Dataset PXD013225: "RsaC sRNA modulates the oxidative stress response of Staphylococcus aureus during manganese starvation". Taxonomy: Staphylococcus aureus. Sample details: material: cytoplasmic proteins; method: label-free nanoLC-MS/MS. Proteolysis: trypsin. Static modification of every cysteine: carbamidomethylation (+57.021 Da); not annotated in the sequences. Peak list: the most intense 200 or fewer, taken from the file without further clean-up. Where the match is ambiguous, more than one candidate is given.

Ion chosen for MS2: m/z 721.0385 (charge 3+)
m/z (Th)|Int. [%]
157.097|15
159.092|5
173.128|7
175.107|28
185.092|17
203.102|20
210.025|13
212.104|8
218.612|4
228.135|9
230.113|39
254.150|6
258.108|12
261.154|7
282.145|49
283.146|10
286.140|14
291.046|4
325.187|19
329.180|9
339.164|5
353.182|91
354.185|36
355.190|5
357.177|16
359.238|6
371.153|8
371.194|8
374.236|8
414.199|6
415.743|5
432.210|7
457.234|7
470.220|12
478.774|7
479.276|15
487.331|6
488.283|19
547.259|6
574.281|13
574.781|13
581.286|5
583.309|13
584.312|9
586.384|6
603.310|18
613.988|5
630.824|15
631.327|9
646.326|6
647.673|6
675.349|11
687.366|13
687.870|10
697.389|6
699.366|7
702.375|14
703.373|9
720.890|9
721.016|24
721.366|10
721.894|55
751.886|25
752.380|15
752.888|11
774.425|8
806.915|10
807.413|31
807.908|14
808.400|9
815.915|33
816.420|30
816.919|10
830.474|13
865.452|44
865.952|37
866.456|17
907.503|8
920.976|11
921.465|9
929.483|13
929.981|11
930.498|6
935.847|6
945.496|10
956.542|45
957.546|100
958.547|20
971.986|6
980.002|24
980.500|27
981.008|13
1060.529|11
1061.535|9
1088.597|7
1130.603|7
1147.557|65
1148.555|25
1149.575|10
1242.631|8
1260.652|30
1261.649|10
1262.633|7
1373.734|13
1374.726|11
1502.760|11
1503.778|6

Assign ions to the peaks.
- a2, 175.107
- b2-H2O, 185.092
- b2, 203.102
- int TQ-H2O, 212.104
- int QV, 228.135
- int TQ, 230.113
- int QE, 258.108
- b3-H2O, 286.140
- int TQV, 329.180
- int VQE-H2O, 339.164
- int QEL-H2O, 353.182
- int QEL-H2O M+1, 354.185
- int QEL-H2O M+2, 355.190
- int VQE, 357.177
- y3, 359.238
- int QEL, 371.194
- b4-H2O, 414.199
- y7^2, 415.743
- b4, 432.210
- y4, 488.283
- y10^2, 574.281
- y10^2 M+1, 574.781
- y5, 603.310
- y11^2, 630.824
- y11^2 M+1, 631.327
- y12^2, 687.366
- y12^2 M+1, 687.870
- y6, 702.375
- y6 M+1, 703.373
- y13^2, 751.886
- y14-H2O^2, 806.915
- y14-NH3^2, 807.413
- y14-NH3^2 M+1, 807.908
- y14^2, 815.915
- y14^2 M+1, 816.420
- y14^2 M+2, 816.919
- y7, 830.474
- y15^2, 865.452
- y15^2 M+1, 865.952
- y15^2 M+2, 866.456
- y16-NH3^2, 920.976
- y16^2, 929.483
- y16^2 M+1, 929.981
- y8, 945.496
- y17^2, 980.002
- y17^2 M+1, 980.500
- y17^2 M+2, 981.008
- y9, 1060.529
- y9 M+1, 1061.535
- y10, 1147.557
- y10 M+1, 1148.555
- y11-H2O, 1242.631
- y11, 1260.652
- y11 M+1, 1261.649
- y12, 1373.734
- y12 M+1, 1374.726
- y13, 1502.760

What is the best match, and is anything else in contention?
TTTQVQELISDDKVDEIAR - very high, 99%